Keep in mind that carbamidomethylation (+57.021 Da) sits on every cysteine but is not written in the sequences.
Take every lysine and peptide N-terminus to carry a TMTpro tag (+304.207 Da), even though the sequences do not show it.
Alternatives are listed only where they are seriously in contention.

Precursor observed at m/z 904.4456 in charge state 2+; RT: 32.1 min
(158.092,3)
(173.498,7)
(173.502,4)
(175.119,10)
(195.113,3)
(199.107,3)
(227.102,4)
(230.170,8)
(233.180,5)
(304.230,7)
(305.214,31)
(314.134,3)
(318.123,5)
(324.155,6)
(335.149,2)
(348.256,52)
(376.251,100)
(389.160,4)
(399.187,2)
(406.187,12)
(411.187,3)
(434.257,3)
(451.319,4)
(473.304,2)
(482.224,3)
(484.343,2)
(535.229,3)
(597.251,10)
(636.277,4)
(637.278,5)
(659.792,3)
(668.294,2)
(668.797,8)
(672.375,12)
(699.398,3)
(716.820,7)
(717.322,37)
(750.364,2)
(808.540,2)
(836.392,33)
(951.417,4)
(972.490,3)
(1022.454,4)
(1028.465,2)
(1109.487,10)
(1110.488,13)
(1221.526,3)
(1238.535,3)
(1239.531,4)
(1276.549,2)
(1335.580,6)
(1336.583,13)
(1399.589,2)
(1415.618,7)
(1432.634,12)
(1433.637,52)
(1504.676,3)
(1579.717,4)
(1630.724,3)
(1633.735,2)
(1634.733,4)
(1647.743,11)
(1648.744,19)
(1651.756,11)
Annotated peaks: 175.119 y1, 335.149 y2, 406.187 y3, 535.229 y4, 636.277 y5, 836.392 y7, 951.417 y8, 1022.454 y9, 1109.487 y10, 1238.535 y11, 1335.580 y12, 668.294 y12(2+), 1432.634 y13, 716.820 y13(2+), 376.251 b1, 473.304 b2, 699.398 b4, 972.490 b7, 158.092 y1-NH3, 318.123 y2-NH3, 389.160 y3-NH3, 1415.618 y13-NH3, 348.256 a1, 195.113 internal-PP, 199.107 internal-PE-CO, 227.102 internal-PE, 314.134 internal-PES, 324.155 internal-PPE, 411.187 internal-PPES, 482.224 internal-PPESA, 597.251 internal-PPESAD, 305.214 tag ion, 1110.488 y10+i, 1239.531 y11+i
Peptide matches: {"APPESADSLTEACR": "very high, 99%"}
Mods: only the fixed ones
Formula: C68[13C]7H123N19[15N]2O28S
Precursor error: +1.3 ppm
Matched intensity: 61%
Cleavages seen: 12 of 13
Protein's organism: Rattus norvegicus
Order not shown by the fragments: S8-L9

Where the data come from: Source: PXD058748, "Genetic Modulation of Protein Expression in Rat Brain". Derived from Rattus norvegicus. Conditions of this sample: material: whole brain. The peptides come from proteins digested with trypsin. The fragmentation method was HCD, and the measurements were made on Orbitrap Fusion.